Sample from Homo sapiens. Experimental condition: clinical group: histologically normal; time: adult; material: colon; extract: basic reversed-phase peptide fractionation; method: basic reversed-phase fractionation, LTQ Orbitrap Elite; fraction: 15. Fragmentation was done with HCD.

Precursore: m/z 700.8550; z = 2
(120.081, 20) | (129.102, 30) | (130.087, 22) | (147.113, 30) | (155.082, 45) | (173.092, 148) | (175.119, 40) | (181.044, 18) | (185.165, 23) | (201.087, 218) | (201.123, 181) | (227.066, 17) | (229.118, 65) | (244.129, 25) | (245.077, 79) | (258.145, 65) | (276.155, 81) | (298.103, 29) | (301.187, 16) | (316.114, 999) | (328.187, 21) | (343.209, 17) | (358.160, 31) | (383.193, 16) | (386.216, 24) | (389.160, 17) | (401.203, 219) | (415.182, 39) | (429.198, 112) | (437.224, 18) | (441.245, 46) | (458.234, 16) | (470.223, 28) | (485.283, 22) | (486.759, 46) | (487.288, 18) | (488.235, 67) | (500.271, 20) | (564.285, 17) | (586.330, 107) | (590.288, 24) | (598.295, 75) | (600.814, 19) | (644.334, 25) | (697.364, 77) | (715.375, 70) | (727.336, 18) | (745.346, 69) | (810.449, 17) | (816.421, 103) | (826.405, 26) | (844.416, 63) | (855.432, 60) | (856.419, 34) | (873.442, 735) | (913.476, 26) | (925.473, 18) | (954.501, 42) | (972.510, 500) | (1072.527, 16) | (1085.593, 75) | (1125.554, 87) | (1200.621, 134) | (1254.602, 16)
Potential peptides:
#1 AEDIVGTARPDEK (firm, 99%)
Chemical formula: C58H97N17O23; Error: +0.8 ppm; Matched intensity: 84%; Cleavages seen: 10 of 12; From protein: Alpha-actinin-1 (ACTN1, P12814); Residues: 224-236; Organism: Homo sapiens; Residues the ladder does not order: A1-E2, P10-D11
Ion assignments:
* 129.102 = y1-H2O
* 130.087 = y1-NH3
* 147.113 = y1
* 173.092 = a2
* 201.087 = b2
* 201.123 = int. DI-CO
* 227.066 = int. ED-H2O
* 229.118 = int. DI
* 245.077 = int. ED
* 258.145 = y2-H2O
* 276.155 = y2
* 298.103 = b3-H2O
* 316.114 = b3
* 328.187 = int. DIV
* 358.160 = int. EDI
* 386.216 = int. GTAR
* 401.203 = a4
* 429.198 = b4
* 437.224 = y8^2
* 470.223 = y4-H2O
* 486.759 = y9^2
* 488.235 = y4
* 600.814 = y11^2
* 644.334 = y5
* 697.364 = y6-H2O
* 715.375 = y6
* 816.421 = y7
* 855.432 = y8-H2O
* 856.419 = y8-NH3
* 873.442 = y8
* 913.476 = b9
* 954.501 = y9-H2O
* 972.510 = y9
* 1085.593 = y10
* 1125.554 = b11
* 1200.621 = y11
* 1254.602 = b12